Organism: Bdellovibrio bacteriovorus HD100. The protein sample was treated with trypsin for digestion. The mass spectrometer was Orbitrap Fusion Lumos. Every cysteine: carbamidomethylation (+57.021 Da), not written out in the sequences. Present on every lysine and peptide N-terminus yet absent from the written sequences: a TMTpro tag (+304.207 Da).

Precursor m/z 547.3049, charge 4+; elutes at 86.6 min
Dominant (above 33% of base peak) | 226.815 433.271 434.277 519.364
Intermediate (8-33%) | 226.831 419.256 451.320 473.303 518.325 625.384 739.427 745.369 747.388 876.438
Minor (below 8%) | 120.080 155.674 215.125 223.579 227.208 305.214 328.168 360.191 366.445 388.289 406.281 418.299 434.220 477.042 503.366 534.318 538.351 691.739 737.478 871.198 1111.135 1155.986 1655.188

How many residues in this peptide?
The peptide is 14 residues long.

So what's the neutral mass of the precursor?
It comes to 2185.190 Da, via (m/z − 1.00728) × 4.

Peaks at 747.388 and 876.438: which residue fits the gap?
With a residue mass of 129.043, glutamate (E) matches the gap of 129.050.

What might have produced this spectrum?
NVNDELMTLLNSSK (99%)

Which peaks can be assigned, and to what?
{"y1": 451.320, "y2": 538.351, "y3": 625.384, "y4": 739.427, "b1": 419.256, "b2": 518.325, "b4": 747.388, "b5": 876.438, "intact tag": 305.214}

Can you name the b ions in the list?
b1, b2, b4 and b5.

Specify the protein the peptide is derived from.
Iron-containing redox enzyme family protein (Bd2464, Q6MKD5), residues 6 to 19.